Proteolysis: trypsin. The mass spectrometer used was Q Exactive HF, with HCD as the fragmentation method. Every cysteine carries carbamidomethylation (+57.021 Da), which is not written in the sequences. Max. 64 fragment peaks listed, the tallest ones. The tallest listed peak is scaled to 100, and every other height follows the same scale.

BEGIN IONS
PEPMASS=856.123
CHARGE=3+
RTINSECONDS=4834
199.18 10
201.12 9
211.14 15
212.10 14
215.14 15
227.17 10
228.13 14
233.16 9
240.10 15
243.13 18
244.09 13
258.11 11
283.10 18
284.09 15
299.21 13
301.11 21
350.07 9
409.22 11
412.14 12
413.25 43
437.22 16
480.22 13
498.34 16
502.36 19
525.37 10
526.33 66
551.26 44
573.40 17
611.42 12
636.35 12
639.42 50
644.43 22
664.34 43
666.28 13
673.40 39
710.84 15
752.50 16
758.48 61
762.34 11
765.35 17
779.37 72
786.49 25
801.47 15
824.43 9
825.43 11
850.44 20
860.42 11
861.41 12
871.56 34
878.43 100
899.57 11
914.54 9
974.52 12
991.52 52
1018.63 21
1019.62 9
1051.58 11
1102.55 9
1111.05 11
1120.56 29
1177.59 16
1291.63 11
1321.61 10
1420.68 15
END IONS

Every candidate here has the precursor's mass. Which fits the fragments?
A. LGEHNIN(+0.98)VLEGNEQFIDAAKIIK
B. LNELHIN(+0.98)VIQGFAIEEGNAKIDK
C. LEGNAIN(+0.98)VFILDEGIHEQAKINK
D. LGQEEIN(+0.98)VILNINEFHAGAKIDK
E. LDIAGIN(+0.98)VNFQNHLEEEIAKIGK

A
The number of matched b and y ions is 14 for A, 1 for B, 1 for C, 0 for D and 1 for E.

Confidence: firm, 98%
Marked peaks:
int. II-CO: 199.18
int. LE-CO: 215.14
int. II: 227.17
int. NI: 228.13
int. EQ-H2O: 240.10
int. LE: 243.13
int. NE: 244.09
int. EQ: 258.11
int. EGN-H2O: 283.10
int. EGN: 301.11
a4: 409.22
b4: 437.22
int. HNIN(+0.98): 480.22
b5: 551.26
a6: 636.35
b6: 664.34
b13 2+: 710.84
y7: 758.48
b7-NH3: 762.34
b7: 779.37
precursor-NH3 3+: 850.44
b8-H2O: 860.42
b8-NH3: 861.41
y8: 871.56
b8: 878.43
b9: 991.52
y9: 1018.63
b10-H2O: 1102.55
b10: 1120.56
b11: 1177.59
b12: 1291.63
b13: 1420.68